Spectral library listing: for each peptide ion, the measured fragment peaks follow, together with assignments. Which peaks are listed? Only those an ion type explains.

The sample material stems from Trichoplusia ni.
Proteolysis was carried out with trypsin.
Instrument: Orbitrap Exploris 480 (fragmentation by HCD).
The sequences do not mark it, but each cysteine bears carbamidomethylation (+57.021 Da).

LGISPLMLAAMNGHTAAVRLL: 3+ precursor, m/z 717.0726
171.113 39 b2
183.112 34 internal IS-H2O
183.149 80 internal PL-CO
185.093 52 internal SP
201.124 57 internal IS
211.145 97 internal PL
258.145 70 internal GIS
284.196 38 b3
342.185 57 internal PLM
343.197 30 internal TAAV
353.218 35 b4-H2O
627.345 51 y12(2+)
642.429 48 y6
662.862 66 y13(2+)
663.365 79 y13(2+) 13C
719.404 63 y14(2+)
743.478 94 y7
784.923 43 y15(2+)
889.991 74 y17(2+)
933.511 31 y18(2+)
937.560 53 y9
1051.598 84 y10
1182.631 71 y11
1253.681 100 y12
1324.717 92 y13
Confidence in the match: 0.99